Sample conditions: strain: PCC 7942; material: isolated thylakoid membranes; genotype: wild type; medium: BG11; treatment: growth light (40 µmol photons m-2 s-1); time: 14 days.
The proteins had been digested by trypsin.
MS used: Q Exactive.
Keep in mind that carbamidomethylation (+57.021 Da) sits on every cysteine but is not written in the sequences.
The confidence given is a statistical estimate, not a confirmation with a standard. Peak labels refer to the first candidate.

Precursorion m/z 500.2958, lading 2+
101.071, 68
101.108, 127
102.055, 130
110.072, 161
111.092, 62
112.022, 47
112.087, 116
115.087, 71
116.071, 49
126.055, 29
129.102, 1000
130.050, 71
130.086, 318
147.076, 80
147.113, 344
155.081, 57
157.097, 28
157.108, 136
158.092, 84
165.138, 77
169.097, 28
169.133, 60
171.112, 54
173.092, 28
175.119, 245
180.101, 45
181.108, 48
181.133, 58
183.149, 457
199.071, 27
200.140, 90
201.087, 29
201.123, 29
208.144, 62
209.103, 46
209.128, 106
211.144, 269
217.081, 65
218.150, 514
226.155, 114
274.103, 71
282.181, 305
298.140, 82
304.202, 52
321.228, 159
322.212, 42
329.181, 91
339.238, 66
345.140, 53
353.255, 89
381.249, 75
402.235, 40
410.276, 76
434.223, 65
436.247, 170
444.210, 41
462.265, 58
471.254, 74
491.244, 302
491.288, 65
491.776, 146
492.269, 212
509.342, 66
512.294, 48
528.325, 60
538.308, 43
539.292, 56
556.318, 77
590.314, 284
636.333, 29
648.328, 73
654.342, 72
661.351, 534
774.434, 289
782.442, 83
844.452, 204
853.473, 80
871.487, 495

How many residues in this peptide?
The peptide has 10 residues.

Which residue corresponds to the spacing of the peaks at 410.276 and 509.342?
A gap of 99.066 fits valine (V), residue mass 99.068.

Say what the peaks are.
* 147.113 = y1
* 218.150 = y2
* 434.223 = y4
* 491.244 = y5
* 590.314 = y6
* 661.351 = y7
* 774.434 = y8
* 871.487 = y9
* 436.247 = y9++
* 226.155 = b2
* 339.238 = b3
* 410.276 = b4
* 509.342 = b5
* 782.442 = b8
* 853.473 = b9
* 129.102 = y1-H2O
* 130.086 = y1-NH3
* 200.140 = y2-H2O
* 201.123 = y2-NH3
* 329.181 = y3-H2O
* 208.144 = b2-H2O
* 209.128 = b2-NH3
* 321.228 = b3-H2O
* 322.212 = b3-NH3
* 101.108 = a1
* 491.288 = precursor-H2O++
* 491.776 = precursor-NH3++
* 157.097 = int VG
* 171.112 = int AV
* 173.092 = int EA-CO
* 183.149 = int PL-CO
* 199.071 = int SE-H2O
* 201.087 = int EA
* 211.144 = int PL
* 217.081 = int SE
* 274.103 = int GSE
* 282.181 = int PLA
* 345.140 = int GSEA
* 381.249 = int PLAV
* 102.055 = imm E

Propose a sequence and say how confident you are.
KPLAVGSEAK (near certain, 99%)